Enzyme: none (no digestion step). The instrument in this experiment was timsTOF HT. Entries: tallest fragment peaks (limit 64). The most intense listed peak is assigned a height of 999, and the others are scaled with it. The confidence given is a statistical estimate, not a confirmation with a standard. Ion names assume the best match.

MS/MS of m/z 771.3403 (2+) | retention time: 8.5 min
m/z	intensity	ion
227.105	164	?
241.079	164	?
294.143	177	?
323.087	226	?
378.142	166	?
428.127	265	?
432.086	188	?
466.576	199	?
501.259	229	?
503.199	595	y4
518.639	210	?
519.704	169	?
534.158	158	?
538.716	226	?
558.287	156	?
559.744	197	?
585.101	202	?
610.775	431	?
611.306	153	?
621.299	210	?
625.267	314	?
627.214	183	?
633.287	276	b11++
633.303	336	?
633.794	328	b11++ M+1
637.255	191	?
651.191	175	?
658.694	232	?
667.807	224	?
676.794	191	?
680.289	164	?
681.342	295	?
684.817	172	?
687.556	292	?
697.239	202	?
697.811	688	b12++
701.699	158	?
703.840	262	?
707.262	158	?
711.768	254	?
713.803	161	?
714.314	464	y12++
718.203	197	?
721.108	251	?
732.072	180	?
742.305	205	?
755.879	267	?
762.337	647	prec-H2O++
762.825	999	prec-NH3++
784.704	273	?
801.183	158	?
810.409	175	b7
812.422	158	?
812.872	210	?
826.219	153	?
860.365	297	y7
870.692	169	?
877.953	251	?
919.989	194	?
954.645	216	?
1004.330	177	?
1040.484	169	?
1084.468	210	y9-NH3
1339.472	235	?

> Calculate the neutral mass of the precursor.
1540.666 Da, the result of (m/z minus 1.00728) times 2.

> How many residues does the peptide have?
Residue count: 13.

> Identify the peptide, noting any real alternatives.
{"NPNDLQKDNPEEE": "98%"}